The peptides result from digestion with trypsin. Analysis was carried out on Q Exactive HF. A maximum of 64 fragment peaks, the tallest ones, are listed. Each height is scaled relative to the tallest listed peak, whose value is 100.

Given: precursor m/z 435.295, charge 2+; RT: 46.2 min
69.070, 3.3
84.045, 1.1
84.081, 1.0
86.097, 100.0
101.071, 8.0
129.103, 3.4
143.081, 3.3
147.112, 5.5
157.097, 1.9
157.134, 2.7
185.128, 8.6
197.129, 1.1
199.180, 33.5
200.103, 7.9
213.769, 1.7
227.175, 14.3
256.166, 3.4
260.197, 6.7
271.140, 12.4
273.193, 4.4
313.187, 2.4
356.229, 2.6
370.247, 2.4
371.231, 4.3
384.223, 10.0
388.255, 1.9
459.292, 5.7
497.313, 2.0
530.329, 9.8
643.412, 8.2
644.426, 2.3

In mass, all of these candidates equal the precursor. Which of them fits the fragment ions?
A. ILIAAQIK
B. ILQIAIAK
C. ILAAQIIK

Chosen: A (ILIAAQIK). Matching the b and y ions to the spectrum gives 7 for A, 3 for B and 5 for C.

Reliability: confident
Marked peaks:
84.045	imm Q-NH3
84.081	imm K-NH3
86.097	imm L/I
101.071	imm Q
129.103	y1-H2O
143.081	internal-AA
147.112	y1
157.134	internal-IA-CO
185.128	internal-IA
199.180	a2
200.103	internal-AQ
227.175	b2
256.166	internal-IAA
260.197	y2
271.140	internal-AAQ
313.187	internal-AQI
370.247	y3-H2O
371.231	y3-NH3
384.223	internal-IAAQ
388.255	y3
459.292	y4
530.329	y5
643.412	y6